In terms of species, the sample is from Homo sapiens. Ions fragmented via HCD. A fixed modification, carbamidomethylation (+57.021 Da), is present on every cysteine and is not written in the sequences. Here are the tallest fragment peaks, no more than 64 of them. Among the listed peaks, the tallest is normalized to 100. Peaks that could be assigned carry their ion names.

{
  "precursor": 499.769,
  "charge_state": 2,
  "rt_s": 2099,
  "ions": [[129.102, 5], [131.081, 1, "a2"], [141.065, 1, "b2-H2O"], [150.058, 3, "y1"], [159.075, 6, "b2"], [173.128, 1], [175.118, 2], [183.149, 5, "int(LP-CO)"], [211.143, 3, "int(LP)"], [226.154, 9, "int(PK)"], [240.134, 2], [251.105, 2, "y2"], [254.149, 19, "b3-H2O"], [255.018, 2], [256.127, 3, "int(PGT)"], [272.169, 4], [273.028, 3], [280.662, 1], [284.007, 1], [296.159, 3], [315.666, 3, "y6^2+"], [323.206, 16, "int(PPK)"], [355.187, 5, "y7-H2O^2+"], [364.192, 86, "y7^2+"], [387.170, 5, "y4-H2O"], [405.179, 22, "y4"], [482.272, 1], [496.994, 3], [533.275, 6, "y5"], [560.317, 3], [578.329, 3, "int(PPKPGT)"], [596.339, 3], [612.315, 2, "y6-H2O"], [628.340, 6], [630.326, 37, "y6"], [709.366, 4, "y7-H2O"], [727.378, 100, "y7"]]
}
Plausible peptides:
1. ASLPPKPGTM	very high, 99%
Mods: none | Calculated monoisotopic mass: 997.5267 Da | Bonds covered: 7 of 9 | Organism: Homo sapiens | Order not shown by the fragments: A1-S2, P7-G8